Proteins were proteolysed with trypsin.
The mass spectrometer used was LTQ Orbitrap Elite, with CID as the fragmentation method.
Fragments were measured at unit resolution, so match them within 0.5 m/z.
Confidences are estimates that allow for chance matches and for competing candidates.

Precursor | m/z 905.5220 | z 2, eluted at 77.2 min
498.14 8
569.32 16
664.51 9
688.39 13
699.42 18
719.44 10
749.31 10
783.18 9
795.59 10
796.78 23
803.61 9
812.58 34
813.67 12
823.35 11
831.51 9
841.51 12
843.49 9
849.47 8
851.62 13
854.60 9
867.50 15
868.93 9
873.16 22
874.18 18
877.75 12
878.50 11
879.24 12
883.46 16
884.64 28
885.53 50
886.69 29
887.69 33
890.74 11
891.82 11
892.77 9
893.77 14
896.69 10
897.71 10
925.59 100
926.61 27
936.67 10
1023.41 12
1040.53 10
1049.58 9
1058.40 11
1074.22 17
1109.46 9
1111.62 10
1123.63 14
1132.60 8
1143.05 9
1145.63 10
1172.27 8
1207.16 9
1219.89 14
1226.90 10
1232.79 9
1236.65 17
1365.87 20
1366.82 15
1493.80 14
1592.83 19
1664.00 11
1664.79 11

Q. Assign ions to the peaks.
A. [(699.42, "b6"), (795.59, "b7-NH3"), (812.58, "b7"), (813.67, "b7+i"), (867.50, "y8-H2O"), (885.53, "y8"), (886.69, "y8+i"), (896.69, "parent-H2O^2"), (925.59, "b8"), (926.61, "b8+i"), (1111.62, "y10"), (1123.63, "b10"), (1226.90, "y11"), (1236.65, "b11"), (1365.87, "b12"), (1366.82, "b12+i"), (1493.80, "b13"), (1592.83, "b14"), (1664.00, "b15")]

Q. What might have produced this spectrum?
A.
#1 ISNIRDLLPTLEQVAK (confidence 99%)

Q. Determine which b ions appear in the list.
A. b6, b7, b8, b10, b11, b12, b13, b14 and b15.

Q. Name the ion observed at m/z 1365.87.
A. Peak m/z 1365.87 -> b12: the first 12 residues (ISNIRDLLPTLE), charge 1+.

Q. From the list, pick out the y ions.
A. y8, y10 and y11.